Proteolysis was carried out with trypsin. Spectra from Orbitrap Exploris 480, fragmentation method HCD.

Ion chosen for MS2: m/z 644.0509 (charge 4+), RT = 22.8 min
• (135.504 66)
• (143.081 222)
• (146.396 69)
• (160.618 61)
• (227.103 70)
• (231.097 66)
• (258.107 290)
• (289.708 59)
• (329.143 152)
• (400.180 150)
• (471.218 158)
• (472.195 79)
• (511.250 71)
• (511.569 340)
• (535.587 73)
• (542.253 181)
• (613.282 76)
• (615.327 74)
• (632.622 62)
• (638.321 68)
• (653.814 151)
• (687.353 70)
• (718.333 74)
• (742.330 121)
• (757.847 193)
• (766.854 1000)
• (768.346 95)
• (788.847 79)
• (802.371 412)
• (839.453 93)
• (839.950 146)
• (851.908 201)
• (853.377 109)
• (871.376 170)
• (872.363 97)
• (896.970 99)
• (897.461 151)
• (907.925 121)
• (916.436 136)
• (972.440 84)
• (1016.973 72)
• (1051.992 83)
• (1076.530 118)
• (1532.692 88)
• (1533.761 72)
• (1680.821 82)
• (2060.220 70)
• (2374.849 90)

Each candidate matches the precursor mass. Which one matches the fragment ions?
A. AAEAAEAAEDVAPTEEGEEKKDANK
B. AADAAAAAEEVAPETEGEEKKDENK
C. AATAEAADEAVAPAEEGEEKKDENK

Select B (AADAAAAAEEVAPETEGEEKKDENK). Count the b and y ions that match: 1 for A, 19 for B and 2 for C.

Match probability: 0.99
Marked peaks: 143.08 b2 | 227.10 internal PE | 231.10 internal ET | 258.11 b3 | 329.14 b4 | 400.18 b5 | 471.22 b6 | 511.57 y13^3 | 542.25 b7 | 613.28 b8 | 653.81 y11^2 | 718.33 y12^2 | 742.33 b9 | 757.85 y13-H2O^2 | 766.85 y13^2 | 802.37 y14^2 | 851.91 y15^2 | 853.38 b10-H2O | 871.38 b10 | 907.93 y16-NH3^2 | 916.44 y16^2 | 972.44 y17-NH3^2 | 1051.99 y19^2 | 1076.53 y9 | 1532.69 y13